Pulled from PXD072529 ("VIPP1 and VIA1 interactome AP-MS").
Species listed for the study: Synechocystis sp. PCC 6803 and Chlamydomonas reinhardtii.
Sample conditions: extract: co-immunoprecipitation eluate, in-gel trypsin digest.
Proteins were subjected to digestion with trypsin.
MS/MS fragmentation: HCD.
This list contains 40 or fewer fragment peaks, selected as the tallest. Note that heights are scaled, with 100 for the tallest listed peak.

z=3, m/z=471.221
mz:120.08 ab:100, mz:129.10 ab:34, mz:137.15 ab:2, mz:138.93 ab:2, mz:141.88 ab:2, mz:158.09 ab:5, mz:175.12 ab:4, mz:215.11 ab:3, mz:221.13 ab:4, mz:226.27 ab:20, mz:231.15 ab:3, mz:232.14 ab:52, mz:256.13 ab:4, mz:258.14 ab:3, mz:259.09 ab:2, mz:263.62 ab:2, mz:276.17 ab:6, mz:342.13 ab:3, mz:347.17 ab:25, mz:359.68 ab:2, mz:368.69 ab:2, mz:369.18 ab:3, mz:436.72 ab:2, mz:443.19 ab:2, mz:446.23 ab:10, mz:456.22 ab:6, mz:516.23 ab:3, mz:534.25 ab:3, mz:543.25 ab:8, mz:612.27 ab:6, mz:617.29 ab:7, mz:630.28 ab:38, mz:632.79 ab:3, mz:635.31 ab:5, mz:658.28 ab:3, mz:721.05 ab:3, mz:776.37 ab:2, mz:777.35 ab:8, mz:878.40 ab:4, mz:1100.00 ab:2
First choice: FKEETFSN[Ammonia-loss]VDGR
Confidence: 75%
Alternative assignments: none of these (25%)
Peak assignments: y1 (175.12), y2 (232.14), y3 (347.17), y4 (446.23), y5 (543.25), y6 (630.28), y7 (777.35), y8 (878.40), y11++ (632.79), b2 (276.17), b4 (534.25), b5 (635.31), y1-NH3 (158.09), y2-NH3 (215.11), y5-NH3++ (263.62), y6-H2O (612.27), b5-H2O (617.29), int KE (258.14), int EE (259.09), F immonium (120.08)